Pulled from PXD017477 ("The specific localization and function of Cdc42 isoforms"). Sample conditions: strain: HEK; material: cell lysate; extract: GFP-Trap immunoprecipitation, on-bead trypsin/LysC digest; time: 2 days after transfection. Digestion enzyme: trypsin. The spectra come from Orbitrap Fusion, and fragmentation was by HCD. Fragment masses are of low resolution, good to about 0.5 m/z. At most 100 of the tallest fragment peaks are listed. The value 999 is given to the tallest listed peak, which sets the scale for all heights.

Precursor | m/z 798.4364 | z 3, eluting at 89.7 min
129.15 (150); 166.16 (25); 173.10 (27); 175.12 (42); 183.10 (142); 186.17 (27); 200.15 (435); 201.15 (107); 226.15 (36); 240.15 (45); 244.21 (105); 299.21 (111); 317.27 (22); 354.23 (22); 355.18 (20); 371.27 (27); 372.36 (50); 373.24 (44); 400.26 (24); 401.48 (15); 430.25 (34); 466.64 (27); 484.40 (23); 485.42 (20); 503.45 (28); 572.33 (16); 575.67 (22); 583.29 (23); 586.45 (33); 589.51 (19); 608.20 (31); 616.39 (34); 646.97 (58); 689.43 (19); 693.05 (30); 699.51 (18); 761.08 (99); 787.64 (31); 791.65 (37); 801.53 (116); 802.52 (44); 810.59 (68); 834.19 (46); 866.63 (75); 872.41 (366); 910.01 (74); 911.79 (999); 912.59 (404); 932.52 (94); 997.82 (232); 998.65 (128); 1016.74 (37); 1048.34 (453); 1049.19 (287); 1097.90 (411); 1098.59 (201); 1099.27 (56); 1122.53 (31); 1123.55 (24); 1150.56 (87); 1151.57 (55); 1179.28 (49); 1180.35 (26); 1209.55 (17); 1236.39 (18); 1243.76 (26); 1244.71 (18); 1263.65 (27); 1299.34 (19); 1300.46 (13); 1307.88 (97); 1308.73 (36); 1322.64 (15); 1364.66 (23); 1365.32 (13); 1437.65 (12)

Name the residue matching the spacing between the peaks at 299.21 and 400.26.
The interval measures 101.05 and matches threonine (T), residue mass 101.05.

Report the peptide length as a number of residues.
Residues: 22.

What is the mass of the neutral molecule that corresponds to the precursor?
2392.287 Da, i.e. (m/z − 1.00728) × 3.

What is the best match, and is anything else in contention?
- AQVTGDPGAVLWLEEIRQGVVR (secure)

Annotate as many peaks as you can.
175.12 y1
183.10 b2-NH3
200.15 b2
299.21 b3
400.26 b4
430.25 y4
572.33 b6
608.20 y16+++
693.05 y11++
810.59 y7-NH3
911.79 y16++
997.82 y18++
1048.34 y19++
1097.90 y20++
1437.65 b14

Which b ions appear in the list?
b2, b3, b4, b6 and b14.

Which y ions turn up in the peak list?
y1, y4, y11, y16, y18, y19 and y20.

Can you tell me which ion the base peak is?
For m/z 911.79, the assignment is y16++: the last 16 residues (PGAVLWLEEIRQGVVR), charge 2+.

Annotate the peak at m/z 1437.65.
For m/z 1437.65, the assignment is b14: the first 14 residues (AQVTGDPGAVLWLE), charge 1+.